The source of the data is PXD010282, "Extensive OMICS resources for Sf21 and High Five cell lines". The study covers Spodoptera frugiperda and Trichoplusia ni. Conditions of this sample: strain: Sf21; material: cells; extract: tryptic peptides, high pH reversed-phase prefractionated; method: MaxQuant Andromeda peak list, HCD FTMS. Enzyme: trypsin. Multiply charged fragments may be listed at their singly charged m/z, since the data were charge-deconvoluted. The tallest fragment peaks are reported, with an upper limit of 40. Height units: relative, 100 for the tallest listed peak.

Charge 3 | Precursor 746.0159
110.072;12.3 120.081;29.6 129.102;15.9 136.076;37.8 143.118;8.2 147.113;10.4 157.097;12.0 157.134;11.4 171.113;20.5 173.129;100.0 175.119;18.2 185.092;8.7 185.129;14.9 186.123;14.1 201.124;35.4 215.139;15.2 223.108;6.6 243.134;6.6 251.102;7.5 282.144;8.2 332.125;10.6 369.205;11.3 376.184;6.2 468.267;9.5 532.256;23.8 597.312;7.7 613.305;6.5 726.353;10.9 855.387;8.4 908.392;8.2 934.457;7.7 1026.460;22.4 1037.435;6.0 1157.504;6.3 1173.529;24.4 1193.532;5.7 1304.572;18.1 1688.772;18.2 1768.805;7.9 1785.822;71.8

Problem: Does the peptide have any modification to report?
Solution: Negative.

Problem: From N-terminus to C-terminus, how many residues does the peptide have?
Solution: Number of residues: 20.

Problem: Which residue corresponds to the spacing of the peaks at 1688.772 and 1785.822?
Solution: The interval measures 97.050 and matches proline (P), residue mass 97.053.

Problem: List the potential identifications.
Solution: TVYSPPSSLMFGNEEEVGHR
Conf.: confident
Runners-up: nothing close

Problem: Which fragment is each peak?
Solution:
- 173.129: a2
- 1785.822: y16
- 136.076: immonium Y
- 201.124: b2
- 120.081: immonium F
- 1173.529: y10
- 1026.460: y9
- 175.119: y1
- 1688.772: y15
- 1304.572: y11
- 129.102: internal VG-CO
- 110.072: immonium H
- 157.097: internal VG
- 726.353: y6
- 468.267: y4
- 185.092: internal SP
- 282.144: internal SPP
- 597.312: y5
- 251.102: internal YS
- 223.108: internal YS-CO
- 613.305: internal PPSSLM

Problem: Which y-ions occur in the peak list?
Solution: y1, y4, y5, y6, y9, y10, y11, y15 and y16.